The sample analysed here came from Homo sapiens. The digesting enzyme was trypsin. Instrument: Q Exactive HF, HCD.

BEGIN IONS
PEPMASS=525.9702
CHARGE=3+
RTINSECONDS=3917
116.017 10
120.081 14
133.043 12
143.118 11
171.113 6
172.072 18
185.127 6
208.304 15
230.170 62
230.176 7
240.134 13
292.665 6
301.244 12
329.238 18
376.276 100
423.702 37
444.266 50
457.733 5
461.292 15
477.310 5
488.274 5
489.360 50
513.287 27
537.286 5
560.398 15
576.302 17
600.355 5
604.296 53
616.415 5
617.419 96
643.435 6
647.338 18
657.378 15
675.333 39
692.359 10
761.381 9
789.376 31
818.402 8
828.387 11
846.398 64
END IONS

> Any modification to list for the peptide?
Yes. To be listed: a TMT 6/10/11-plex tag on the N-terminus, carbamidomethylation on C3 and a TMT 6/10/11-plex tag on K11.

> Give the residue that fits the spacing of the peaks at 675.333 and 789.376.
The peaks are 114.043 apart, matching asparagine (N) with residue mass 114.043.

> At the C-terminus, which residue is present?
K, that is, lysine.

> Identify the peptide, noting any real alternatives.
[TMT6plex]-VDC[Carbamidomethyl]ANGIGALK[TMT6plex], probability 0.99

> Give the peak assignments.
133.043  imm(C(cam))
143.118  internal GI-28
171.113  internal GI
172.072  internal NG
185.127  internal AL
230.170  whole tag
301.244  a1
329.238  b1
376.276  y1
444.266  b2
489.360  y2
560.398  y3
576.302  a3
604.296  b3
617.419  y4
647.338  a4
675.333  b4
761.381  a5
789.376  b5
818.402  a6
828.387  b6-18
846.398  b6

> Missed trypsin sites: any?
It has none.

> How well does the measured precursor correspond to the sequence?
Theory gives m/z 525.9691; the error is then +2.0 ppm.